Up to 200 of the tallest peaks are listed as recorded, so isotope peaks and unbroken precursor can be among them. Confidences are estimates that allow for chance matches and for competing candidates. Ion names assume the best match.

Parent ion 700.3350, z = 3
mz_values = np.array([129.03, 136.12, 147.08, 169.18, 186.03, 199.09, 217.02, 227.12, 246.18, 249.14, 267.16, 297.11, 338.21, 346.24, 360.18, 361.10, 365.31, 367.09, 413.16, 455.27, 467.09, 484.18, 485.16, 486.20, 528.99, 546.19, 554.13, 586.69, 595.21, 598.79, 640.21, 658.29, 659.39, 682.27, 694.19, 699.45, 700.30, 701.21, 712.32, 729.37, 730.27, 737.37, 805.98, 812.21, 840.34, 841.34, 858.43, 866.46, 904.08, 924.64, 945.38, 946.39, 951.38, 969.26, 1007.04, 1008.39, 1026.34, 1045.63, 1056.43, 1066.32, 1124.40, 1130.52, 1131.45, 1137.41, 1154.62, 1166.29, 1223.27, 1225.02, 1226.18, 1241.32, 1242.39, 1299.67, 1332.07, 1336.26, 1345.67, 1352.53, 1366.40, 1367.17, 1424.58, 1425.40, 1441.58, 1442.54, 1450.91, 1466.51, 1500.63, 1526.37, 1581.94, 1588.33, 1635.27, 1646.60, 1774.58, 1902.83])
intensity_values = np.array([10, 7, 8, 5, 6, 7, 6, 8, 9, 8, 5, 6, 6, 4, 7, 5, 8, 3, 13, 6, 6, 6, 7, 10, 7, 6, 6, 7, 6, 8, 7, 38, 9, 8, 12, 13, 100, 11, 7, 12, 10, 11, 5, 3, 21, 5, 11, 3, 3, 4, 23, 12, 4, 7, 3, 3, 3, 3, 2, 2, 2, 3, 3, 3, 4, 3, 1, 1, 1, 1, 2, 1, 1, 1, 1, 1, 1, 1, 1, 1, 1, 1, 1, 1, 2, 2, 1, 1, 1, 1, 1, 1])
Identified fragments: 129.03 (y(1)-H2O) | 147.08 (y(1)) | 246.18 (y(2)) | 338.21 (b(3)) | 365.31 (y(7)^2) | 467.09 (b(4)) | 485.16 (b(9)^2) | 554.13 (b(5)) | 658.29 (y(6)) | 659.39 (y(6) M+1) | 694.19 (y(13)^2 or b(7)-H2O) | 729.37 (y(7)) | 840.34 (b(8)) | 841.34 (b(8) M+1) | 858.43 (y(8)) | 945.38 (y(9)) | 946.39 (y(9) M+1) | 951.38 (b(9)-H2O) | 969.26 (b(9)) | 1008.39 (b(10)-H2O) | 1026.34 (b(10)) | 1056.43 (y(10)-NH3) | 1130.52 (y(11)) | 1137.41 (b(11)-NH3) | 1154.62 (b(11)) | 1352.53 (b(13)-H2O) | 1424.58 (b(14)-NH3) | 1425.40 (b(14)-NH3 M+1) | 1441.58 (b(14)) | 1442.54 (b(14) M+1)
Peptide call: VTHESSAQEGQSEAPSIDVK - confident, 99%
Modifications: none; Elemental formula: C86H139N25O36; Precursor error: +0.8 ppm; Protein's organism: Xenopus laevis; Precursor neutral mass: 2097.983 Da

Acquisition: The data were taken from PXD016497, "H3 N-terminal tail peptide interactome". The analysed material came from Xenopus laevis. Conditions of this sample: material: egg extract; extract: biotinylated H3.3 N-terminal tail peptide pull-down, streptavidin beads. Proteolysis: trypsin. Fragmentation by HCD; spectra measured on Orbitrap Fusion. Fragment m/z values are accurate only to about 0.5.